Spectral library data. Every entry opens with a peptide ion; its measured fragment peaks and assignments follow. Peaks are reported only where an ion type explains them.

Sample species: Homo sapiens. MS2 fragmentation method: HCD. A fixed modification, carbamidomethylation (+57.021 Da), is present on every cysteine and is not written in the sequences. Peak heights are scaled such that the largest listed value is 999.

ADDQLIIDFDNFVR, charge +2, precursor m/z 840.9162
120.081	246	Imm-F
175.119	128	y1+
187.072	82	b2+
201.123	119	internal-ID-CO
229.118	60	internal-ID
244.093	245	internal-DQ
302.097	148	b3+
357.176	142	internal-DQL
359.119	115	internal-DDQ
430.157	251	b4+
472.204	95	internal-DDQL
515.246	154	a5+
525.225	62	b5-H2O+
526.216	150	b5-NH3+
535.298	263	y4+
543.241	349	b5+
650.331	93	y5+
656.327	84	b6+
797.394	370	y6+
912.419	577	y7+
1025.505	999	y8+
1138.588	792	y9+
1251.674	211	y10+
Confidence in the match: 99%

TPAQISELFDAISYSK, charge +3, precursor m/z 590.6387
120.081	999	Imm-F
129.102	61	y1-H2O+
130.086	34	y1-NH3+
136.076	151	Imm-Y
147.112	92	y1+
169.097	40	internal-PA
173.129	42	internal-IS-CO
185.127	42	internal-AI
199.108	45	b2+
201.124	40	internal-IS
216.133	51	y2-H2O+
234.145	219	y2+
251.104	38	internal-SY
263.101	174	internal-FD
297.156	202	internal-PAQ
334.138	36	internal-FDA
397.207	157	y3+
410.241	44	internal-PAQI
484.239	471	y4+
511.282	151	b5+
597.326	250	y5+
668.364	203	y6+
709.352	212	b7-H2O+
727.359	334	b7+
783.386	592	y7+
822.434	47	b8-H2O+
840.447	238	b8+
930.454	192	y8+
1102.532	51	b10+
Confidence in the match: 99%

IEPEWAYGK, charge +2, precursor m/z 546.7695
84.081	59	Imm-K-NH3
86.097	999	Imm-L/I
102.055	111	Imm-E
129.102	150	y1-H2O+
130.087	52	y1-NH3+
136.076	56	Imm-Y
147.113	180	y1+
159.092	54	Imm-W
199.107	126	internal-EP-CO
204.135	97	y2+
215.139	653	a2+
227.102	180	internal-EP
243.134	305	b2+
367.198	142	y3+
413.182	79	internal-PEW
425.708	528	y7++
438.235	146	y4+
484.220	126	internal-PEWA
624.313	251	y5+
647.282	52	internal-PEWAY
753.354	144	y6+
850.408	446	y7+
Confidence in the match: 99%